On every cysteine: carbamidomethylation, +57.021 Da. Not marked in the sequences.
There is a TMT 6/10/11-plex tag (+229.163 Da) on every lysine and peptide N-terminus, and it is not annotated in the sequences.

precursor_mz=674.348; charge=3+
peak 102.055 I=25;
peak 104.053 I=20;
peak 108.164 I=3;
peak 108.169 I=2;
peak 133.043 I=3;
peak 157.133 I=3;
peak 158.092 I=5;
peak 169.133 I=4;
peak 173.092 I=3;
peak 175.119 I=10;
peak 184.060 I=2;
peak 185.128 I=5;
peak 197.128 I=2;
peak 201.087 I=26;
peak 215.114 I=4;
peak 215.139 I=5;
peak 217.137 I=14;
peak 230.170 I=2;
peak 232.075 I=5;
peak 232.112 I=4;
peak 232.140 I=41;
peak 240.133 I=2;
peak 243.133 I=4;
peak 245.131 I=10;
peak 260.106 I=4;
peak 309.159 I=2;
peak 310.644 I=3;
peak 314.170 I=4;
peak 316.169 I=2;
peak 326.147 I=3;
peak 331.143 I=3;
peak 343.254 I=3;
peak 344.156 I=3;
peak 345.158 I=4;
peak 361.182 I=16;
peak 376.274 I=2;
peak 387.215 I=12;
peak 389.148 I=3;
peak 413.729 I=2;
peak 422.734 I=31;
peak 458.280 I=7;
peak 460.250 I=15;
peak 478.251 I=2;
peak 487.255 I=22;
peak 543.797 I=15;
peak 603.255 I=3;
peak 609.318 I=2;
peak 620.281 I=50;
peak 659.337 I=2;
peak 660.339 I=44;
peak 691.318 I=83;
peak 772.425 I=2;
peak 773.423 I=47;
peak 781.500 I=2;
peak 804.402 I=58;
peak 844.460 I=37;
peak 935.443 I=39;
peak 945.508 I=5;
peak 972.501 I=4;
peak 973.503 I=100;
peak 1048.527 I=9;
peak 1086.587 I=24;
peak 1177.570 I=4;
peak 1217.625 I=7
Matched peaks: 175.119 [y1 +R], 232.140 [y2 +G], 361.182 [y3 +E], 460.250 [y4 +V], 620.281 [y5 +C], 310.644 [y5^2], 691.318 [y6 +A], 804.402 [y7 +L], 935.443 [y8 +M], 1048.527 [y9 +L], 1177.570 [y10 +E], 343.254 [b1 +L], 458.280 [b2 +D], 660.339 [b4 +SD], 773.423 [b5 +L], 844.460 [b6 +A], 973.503 [b7 +E], 1086.587 [b8 +L], 1217.625 [b9 +M], 158.092 [y1-17], 215.114 [y2-17], 344.156 [y3-17], 603.255 [y5-17], 945.508 [a7], 157.133 [internal LA-28], 173.092 [internal AE-28], 185.128 [internal LA], 201.087 [internal AE], 215.139 [internal EL-28], 217.137 [internal LM-28], 232.075 [internal AC], 232.112 [internal CV-28], 243.133 [internal EL], 245.131 [internal LM], 260.106 [internal CV], 314.170 [internal LAE], 316.169 [internal MLA], 331.143 [internal ACV], 345.158 [internal LAC], 389.148 [internal CVE], 487.255 [internal ELML], 102.055 [imm(E)], 104.053 [imm(M)], 133.043 [imm(C(cam))], 230.170 [tag ion]
Best candidate: LDSDLAELMLACVEGR
Confidence: 99%
Modified residues: only the fixed ones | Chemical formula: C82[13C]4H146N21[15N]O29S2 | Theoretical neutral mass: 2020.0172 Da | Cleavages seen: 14 of 15

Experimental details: Species of origin: Oceanidesulfovibrio marinus. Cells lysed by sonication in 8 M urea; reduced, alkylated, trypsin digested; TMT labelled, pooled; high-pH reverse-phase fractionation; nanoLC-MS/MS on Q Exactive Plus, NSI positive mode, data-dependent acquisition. Experimental condition: run type: fraction series; strain: CS1; material: cells. Digest: trypsin. Setup: Q Exactive Plus, HCD.